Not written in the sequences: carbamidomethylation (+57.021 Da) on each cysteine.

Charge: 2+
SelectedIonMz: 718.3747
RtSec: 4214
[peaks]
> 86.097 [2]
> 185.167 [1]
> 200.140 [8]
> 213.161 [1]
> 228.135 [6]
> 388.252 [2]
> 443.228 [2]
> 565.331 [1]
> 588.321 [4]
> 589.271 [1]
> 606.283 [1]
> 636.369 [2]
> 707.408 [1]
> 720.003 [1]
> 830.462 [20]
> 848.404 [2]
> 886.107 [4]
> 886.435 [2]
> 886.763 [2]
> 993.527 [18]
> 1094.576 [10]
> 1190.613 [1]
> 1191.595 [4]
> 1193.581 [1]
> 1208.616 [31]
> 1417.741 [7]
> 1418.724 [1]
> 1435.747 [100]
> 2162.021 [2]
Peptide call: NLNTYIEAEGLAK (confidence 99%)
Modifications: none | Chemical formula: C63H102N16O22 | Calculated mass: 1434.7355 Da | Precursor mass error: -0.4 ppm | Order not fixed by the main ion series: N1-L2, I6-E7, A8-E9, G10-K13
Identified fragments:
mz,ion
86.097,imm L/I
200.140,a2
228.135,b2
388.252,y4
443.228,b4
589.271,b5-NH3
606.283,b5
830.462,y8
848.404,b7
993.527,y9
1094.576,y10
1190.613,y11-H2O
1191.595,y11-NH3
1208.616,y11
1435.747,p
Probably mixed in: VLLAEAYRESEEARGDGDAQAAAIYAK, charge 4, m/z 717.61; its peaks: b2 213.161, y5 565.331, y6 636.369, y7 707.408, y12 1193.581

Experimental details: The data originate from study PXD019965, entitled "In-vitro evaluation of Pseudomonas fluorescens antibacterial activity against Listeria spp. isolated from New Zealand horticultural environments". organism=Pseudomonas fluorescens. Experimental condition: material: cells; medium: BHI broth; time: 24 h growth; extract: whole-cell lysate, tryptic digest. Peptides were generated by digestion with trypsin. The data come from TripleTOF 6600.